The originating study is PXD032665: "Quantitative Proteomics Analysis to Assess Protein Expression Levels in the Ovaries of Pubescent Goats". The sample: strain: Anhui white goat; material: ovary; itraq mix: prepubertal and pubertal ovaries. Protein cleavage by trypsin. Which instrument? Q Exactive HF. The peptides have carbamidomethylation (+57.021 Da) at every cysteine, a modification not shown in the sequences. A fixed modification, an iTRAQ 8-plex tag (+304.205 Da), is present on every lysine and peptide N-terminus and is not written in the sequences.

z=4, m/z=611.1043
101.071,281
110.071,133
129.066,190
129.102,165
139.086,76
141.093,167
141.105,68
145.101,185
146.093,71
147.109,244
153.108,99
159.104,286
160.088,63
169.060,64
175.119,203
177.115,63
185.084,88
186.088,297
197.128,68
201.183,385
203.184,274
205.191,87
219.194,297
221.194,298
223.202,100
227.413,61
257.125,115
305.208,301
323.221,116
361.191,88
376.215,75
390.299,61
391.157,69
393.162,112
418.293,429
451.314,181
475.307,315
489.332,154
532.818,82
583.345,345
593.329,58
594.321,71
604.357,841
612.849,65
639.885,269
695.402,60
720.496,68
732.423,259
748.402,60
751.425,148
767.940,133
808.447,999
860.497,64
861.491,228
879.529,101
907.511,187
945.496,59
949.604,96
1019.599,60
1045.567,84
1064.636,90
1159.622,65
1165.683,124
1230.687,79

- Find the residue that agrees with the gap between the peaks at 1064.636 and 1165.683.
  The residue mass of threonine (T) is 101.048, which matches the gap of 101.047.

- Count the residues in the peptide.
  Its length is 17 residues.

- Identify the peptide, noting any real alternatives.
  LADFGVAGQLTDTQIKR (99%)

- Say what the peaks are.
  101.07 is Q immonium, 129.07 is int(AG), 175.12 is y1, 186.09 is int(GQ), 257.13 is int(AGQ), 390.30 is a1, 391.16 is int(ADFG), 418.29 is b1, 475.31 is y5(2+), 489.33 is b2, 532.82 is y6(2+), 583.35 is y7(2+), 604.36 is b3, 639.89 is y8(2+), 695.40 is y9-NH3(2+), 720.50 is y3, 732.42 is y10(2+), 751.43 is b4, 767.94 is y11(2+), 808.45 is b5, 907.51 is b6, 949.60 is y5, 1064.64 is y6, 1165.68 is y7

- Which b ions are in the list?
  b1, b2, b3, b4, b5 and b6.

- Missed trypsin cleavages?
  Number missed: 1, directly after K16.

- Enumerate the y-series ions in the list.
  y1, y3, y5, y6, y7, y8, y10 and y11.